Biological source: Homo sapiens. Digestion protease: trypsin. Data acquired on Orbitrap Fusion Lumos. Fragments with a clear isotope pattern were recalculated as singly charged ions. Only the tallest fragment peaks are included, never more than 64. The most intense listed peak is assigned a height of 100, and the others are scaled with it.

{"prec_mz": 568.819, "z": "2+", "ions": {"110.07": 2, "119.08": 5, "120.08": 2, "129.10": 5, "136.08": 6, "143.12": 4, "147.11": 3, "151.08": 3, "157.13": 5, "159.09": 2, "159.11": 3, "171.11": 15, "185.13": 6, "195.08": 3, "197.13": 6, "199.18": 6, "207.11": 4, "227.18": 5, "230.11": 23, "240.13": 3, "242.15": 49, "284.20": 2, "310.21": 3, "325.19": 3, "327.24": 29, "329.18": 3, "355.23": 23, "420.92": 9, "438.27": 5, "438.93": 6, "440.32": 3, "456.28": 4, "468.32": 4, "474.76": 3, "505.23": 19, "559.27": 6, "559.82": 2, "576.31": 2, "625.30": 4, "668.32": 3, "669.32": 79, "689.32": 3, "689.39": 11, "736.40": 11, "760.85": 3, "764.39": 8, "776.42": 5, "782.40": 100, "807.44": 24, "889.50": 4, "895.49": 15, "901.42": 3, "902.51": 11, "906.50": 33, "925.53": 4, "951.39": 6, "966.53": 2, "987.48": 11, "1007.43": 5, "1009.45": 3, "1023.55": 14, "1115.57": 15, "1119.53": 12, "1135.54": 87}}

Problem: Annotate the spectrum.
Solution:
| m/z | ion |
|---|---|
| 185.13 | y(1) +R[Label:13C(6)15N(4)] |
| 669.32 | y(6) |
| 782.40 | y(7) +L |
| 966.53 | y(9) +AI |
| 1023.55 | y(10) +G |
| 171.11 | b(2) +LG |
| 242.15 | b(3) +A |
| 355.23 | b(4) +I |
| 468.32 | b(5) +L |
| 895.49 | b(9) |
| 764.39 | y(7)-H2O |
| 474.76 | y(9)-H2O²⁺ |
| 143.12 | a(2) |
| 327.24 | a(4) |
| 440.32 | a(5) |
| 559.82 | prec-H2O²⁺ |
| 199.18 | internal IL-CO |
| 227.18 | internal IL |

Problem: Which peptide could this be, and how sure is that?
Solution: LGAILTPNDGR[Label:13C(6)15N(4)]
Match confidence: 0.99

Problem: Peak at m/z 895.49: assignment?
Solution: Assignment for m/z 895.49: b(9), i.e. the first 9 residues (LGAILTPND), charge 1+.

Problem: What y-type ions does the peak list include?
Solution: y1, y6, y7, y9 and y10.

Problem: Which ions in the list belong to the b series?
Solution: b2, b3, b4, b5 and b9.

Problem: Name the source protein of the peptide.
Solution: Integrin beta-2 (ITGB2, P05107), residues 275 to 285.